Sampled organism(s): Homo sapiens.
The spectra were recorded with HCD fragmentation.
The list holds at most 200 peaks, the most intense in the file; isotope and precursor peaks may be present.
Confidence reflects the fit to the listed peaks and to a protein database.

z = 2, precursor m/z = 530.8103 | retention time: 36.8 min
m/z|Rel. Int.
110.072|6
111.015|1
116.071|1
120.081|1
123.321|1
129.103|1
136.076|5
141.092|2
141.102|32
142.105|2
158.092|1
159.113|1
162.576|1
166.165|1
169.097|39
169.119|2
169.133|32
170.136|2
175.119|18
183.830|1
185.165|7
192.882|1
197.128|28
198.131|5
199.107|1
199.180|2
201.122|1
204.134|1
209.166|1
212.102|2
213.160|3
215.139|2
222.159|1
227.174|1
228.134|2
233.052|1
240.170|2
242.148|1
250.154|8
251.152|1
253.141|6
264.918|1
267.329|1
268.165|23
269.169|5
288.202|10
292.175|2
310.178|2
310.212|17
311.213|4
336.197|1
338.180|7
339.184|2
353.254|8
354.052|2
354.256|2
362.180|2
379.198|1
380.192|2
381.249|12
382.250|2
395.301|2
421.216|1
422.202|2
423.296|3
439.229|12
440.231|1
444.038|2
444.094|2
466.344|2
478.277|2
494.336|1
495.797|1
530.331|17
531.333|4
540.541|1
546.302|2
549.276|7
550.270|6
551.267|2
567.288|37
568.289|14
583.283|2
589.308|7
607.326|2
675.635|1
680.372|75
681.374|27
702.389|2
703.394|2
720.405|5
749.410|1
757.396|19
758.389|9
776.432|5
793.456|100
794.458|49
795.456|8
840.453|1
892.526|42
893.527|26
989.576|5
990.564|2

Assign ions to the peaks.
175.12 y1 +R, 338.18 y2 +Y, 439.23 y3 +T, 567.29 y4 +Q, 680.37 y5 +L, 793.46 y6 +L, 892.53 y7 +V, 989.58 y8 +P, 169.10 b2 +AP, 268.17 b3 +V, 381.25 b4 +L, 494.34 b5 +L, 158.09 y1-NH3, 421.22 y3-H2O, 422.20 y3-NH3, 549.28 y4-H2O, 776.43 y6-NH3, 250.15 b3-H2O, 141.10 a2, 240.17 a3, 353.25 a4, 169.13 int(PV-CO), 185.17 int(VL-CO), 197.13 int(PV), 199.18 int(LL-CO), 213.16 int(VL), 227.17 int(LL), 242.15 int(LQ), 310.21 int(PVL), 423.30 int(PVLL), 136.08 immonium Y, 142.11 a2+i, 170.14 int(PV-CO)+i, 198.13 int(PV)+i, 269.17 b3+i, 311.21 int(PVL)+i, 339.18 y2+i, 354.26 a4+i, 382.25 b4+i, 440.23 y3+i, 568.29 y4+i, 681.37 y5+i, 794.46 y6+i, 795.46 y6+2i, 893.53 y7+i

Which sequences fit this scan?
APVLLQTYR
How sure: 99%